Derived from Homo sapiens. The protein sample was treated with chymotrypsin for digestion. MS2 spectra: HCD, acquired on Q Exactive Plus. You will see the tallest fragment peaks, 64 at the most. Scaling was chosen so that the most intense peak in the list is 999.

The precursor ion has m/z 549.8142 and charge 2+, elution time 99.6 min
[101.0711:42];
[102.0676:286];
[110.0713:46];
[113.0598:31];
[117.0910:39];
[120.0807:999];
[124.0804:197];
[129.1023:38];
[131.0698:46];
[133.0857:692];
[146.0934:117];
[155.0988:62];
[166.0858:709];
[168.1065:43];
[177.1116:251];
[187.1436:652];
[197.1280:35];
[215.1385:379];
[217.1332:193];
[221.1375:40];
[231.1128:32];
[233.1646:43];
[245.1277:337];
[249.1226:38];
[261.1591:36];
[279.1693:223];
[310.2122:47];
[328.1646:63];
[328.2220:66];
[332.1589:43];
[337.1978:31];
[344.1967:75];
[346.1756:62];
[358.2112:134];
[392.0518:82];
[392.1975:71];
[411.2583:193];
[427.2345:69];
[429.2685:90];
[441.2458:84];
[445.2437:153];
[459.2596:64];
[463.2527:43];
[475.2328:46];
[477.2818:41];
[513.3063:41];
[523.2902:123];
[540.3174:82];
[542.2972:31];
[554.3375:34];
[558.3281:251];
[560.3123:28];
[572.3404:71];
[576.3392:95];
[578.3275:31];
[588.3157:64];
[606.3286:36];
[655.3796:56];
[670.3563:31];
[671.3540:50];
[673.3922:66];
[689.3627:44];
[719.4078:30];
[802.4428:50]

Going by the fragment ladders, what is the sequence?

The precursor ion (m/z 549.8142, charge 2+) has a neutral mass of 1097.614 Da.

From the C-terminus, the y series, with water plus one proton (19.018) as its origin:
y1 166.0858: +147.0680 = F
y2 279.1693: +113.0835 = L/I
y4 523.2902: +244.1209 = a gap, perhaps F + P, or L/I + M
y5 670.3563: +147.0661 = F
Subtracting the last y ion from MH+: 428.26 = a gap, left open

Reading from the N-terminal end, the b series starts at a proton (1.007):
b2 215.1385: +214.1312 = a gap, perhaps L/I + T
b3 328.2220: +113.0835 = L/I
b4 429.2685: +101.0465 = T
b5 576.3392: +147.0707 = F
b6 673.3922: +97.0530 = P
Between the last b ion and the whole peptide (MH+ - H2O): 407.22 = a gap, left open

b 673.3922 plus y 279.1693 differs from the neutral mass plus two protons by 147.07 = F

Partial sequence: [gap 214.1312]LTFPFLF. L = Leu or Ile.

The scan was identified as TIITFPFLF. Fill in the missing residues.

- TI: calculated 214.132, observed 214.1312
Whole peptide: calculated 1097.616 Da, measured 1097.614.

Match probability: 0.99
Matched peaks:
m/z 120.0807: immonium F
m/z 166.0858: y1
m/z 187.1436: a2
m/z 215.1385: b2
m/z 245.1277: internal FP
m/z 558.3281: b5-H2O
m/z 279.1693: y2
m/z 217.1332: internal FP-CO
m/z 411.2583: b4-H2O
m/z 358.2112: internal PFL
m/z 523.2902: y4
m/z 576.3392: b5
m/z 429.2685: b4
m/z 392.1975: internal FPF
m/z 328.2220: b3
m/z 673.3922: b6
m/z 459.2596: internal ITFP
m/z 328.1646: internal TFP-H2O
m/z 346.1756: internal TFP
m/z 655.3796: b6-H2O
m/z 802.4428: b7-H2O
m/z 310.2122: b3-H2O
m/z 249.1226: internal TF
m/z 261.1591: y2-H2O
m/z 197.1280: b2-H2O
m/z 231.1128: internal TF-H2O
m/z 670.3563: y5